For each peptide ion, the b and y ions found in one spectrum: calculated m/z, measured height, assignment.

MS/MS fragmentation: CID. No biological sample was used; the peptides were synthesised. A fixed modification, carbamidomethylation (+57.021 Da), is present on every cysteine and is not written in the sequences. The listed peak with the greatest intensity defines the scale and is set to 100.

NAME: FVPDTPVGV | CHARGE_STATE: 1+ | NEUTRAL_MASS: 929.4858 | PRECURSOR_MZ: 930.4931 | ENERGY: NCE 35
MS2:
  371.2289 <18%> y4
  472.2766 <5%> y5
  560.2715 <5%> b5
  684.3563 <100%> y7
  756.3926 <6%> b7
  813.4141 <5%> b8
$$$$

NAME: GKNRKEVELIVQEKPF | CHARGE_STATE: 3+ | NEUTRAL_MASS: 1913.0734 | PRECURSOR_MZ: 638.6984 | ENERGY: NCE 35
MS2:
  263.1390 <26%> y2
  357.2063 <2%> b6(2+)
  391.2340 <4%> y3
  406.7405 <2%> b7(2+)
  456.2677 <2%> b4
  471.2618 <3%> b8(2+)
  487.2895 <2%> y8(2+)
  520.2766 <8%> y4
  527.8038 <15%> b9(2+)
  551.8108 <3%> y9(2+)
  584.3627 <27%> b5
  601.3450 <8%> y10(2+)
  648.3351 <3%> y5
  665.8663 <1%> y11(2+)
  697.9094 <19%> b12(2+)
  713.4053 <1%> b6
  729.9138 <2%> y12(2+)
  747.4036 <9%> y6
  762.4307 <20%> b13(2+)
  812.4737 <2%> b7
  826.4781 <100%> b14(2+)
  860.4876 <5%> y7
  864.9858 <2%> y14(2+)
  875.0045 <5%> b15(2+)
  1054.6003 <3%> b9
  1167.6844 <3%> b10
  1266.7528 <4%> b11
$$$$

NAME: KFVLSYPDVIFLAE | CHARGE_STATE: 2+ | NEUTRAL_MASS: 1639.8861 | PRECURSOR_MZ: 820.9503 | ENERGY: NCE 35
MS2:
  276.1707 <2%> b2
  332.1816 <5%> y3
  375.2391 <2%> b3
  479.2500 <13%> y4
  488.3231 <6%> b4
  525.2869 <6%> b9(2+)
  575.3552 <11%> b5
  581.8290 <3%> b10(2+)
  592.3341 <7%> y5
  655.3632 <22%> b11(2+)
  691.4025 <12%> y6
  711.9052 <28%> b12(2+)
  738.4185 <100%> b6
  747.4238 <71%> b13(2+)
  806.4294 <6%> y7
  835.4713 <2%> b7
  903.4822 <43%> y8
  950.4982 <2%> b8
  1049.5667 <11%> b9
  1066.5455 <5%> y9
  1153.5775 <6%> y10
  1162.6506 <27%> b10
  1266.6616 <5%> y11
  1309.7191 <19%> b11
  1365.7301 <5%> y12
  1422.8031 <14%> b12
$$$$

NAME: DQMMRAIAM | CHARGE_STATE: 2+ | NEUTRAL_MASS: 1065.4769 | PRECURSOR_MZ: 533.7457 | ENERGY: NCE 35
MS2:
  221.0954 <44%> y2
  244.0928 <11%> b2
  334.1795 <2%> y3
  367.1596 <2%> b6(2+)
  375.1333 <6%> b3
  405.2166 <3%> y4
  423.7017 <8%> b7(2+)
  459.2202 <57%> b8(2+)
  476.2323 <1%> y8(2+)
  506.1738 <11%> b4
  561.3177 <6%> y5
  662.2749 <5%> b5
  692.3582 <11%> y6
  733.3120 <8%> b6
  823.3987 <20%> y7
  846.3961 <100%> b7
  917.4332 <41%> b8
$$$$

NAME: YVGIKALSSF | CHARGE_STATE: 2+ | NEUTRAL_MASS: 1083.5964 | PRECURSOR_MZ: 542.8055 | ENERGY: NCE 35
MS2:
  166.0863 <3%> y1
  253.1183 <5%> y2
  263.1390 <25%> b2
  320.1605 <3%> b3
  340.1503 <6%> y3
  433.2445 <7%> b4
  453.2344 <2%> y4
  460.2660 <2%> b9(2+)
  524.2715 <9%> y5
  561.3395 <1%> b5
  632.3766 <2%> b6
  652.3665 <17%> y6
  745.4607 <18%> b7
  765.4505 <3%> y7
  822.4720 <100%> y8
  832.4927 <9%> b8
  919.5247 <11%> b9
  921.5404 <2%> y9
$$$$

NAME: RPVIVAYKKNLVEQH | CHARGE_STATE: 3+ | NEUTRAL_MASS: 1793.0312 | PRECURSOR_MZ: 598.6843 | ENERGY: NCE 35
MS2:
  283.1947 <3%> b5(2+)
  284.1353 <4%> y2
  353.2296 <1%> b3
  370.1903 <1%> y6(2+)
  413.1779 <7%> y3
  434.2378 <12%> y7(2+)
  464.2924 <2%> b8(2+)
  466.3136 <7%> b4
  498.2853 <6%> y8(2+)
  512.2463 <8%> y4
  528.3398 <12%> b9(2+)
  565.3820 <7%> b5
  585.3613 <9%> b10(2+)
  615.3355 <2%> y10(2+)
  625.3304 <7%> y5
  636.4191 <12%> b6
  641.9033 <14%> b11(2+)
  691.4376 <25%> b12(2+)
  721.4117 <2%> y12(2+)
  739.3734 <22%> y6
  755.9589 <65%> b13(2+)
  799.4825 <24%> b7
  819.9882 <100%> b14(2+)
  867.4683 <16%> y7
  927.5775 <19%> b8
  995.5632 <2%> y8
$$$$